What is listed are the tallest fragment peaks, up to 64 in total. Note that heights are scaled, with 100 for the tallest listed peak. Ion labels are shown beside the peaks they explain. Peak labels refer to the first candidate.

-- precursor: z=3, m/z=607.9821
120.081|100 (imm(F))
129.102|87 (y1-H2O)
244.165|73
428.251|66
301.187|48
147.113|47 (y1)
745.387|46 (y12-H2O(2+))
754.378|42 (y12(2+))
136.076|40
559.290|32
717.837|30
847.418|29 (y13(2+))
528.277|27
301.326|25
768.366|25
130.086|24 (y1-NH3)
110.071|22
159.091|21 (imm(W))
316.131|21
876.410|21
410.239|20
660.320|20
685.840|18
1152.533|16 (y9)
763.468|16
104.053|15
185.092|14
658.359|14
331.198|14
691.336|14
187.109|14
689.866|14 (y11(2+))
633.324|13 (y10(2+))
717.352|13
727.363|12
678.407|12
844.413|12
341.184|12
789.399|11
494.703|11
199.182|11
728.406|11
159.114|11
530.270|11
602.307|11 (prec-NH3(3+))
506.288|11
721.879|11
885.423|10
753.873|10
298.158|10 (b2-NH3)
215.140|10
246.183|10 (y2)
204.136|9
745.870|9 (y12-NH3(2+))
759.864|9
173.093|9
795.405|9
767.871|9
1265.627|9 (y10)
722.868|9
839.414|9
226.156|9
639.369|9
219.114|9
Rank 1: KWELICDQERFQVK (99%)
PTMs: none | Elemental formula: C82H128N22O23S | Monoisotopic mass: 1820.9243 Da | Precursor error: +0.1 ppm | Intensity explained: 36% | Bonds covered: 7 of 13 | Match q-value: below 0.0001 | Neutral mass: 1820.924 Da | Order not fixed by the main ion series: C6-Q12

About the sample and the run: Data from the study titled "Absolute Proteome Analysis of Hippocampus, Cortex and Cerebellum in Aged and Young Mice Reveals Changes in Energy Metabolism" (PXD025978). The sample analysed here came from Mus musculus. Conditions of this sample: strain: C57BL/10J; extract: SDS lysate, MED FASP LysC and trypsin digest. Proteolytic enzyme: trypsin. Peptides were fragmented with HCD and the spectra were recorded on Q Exactive HF.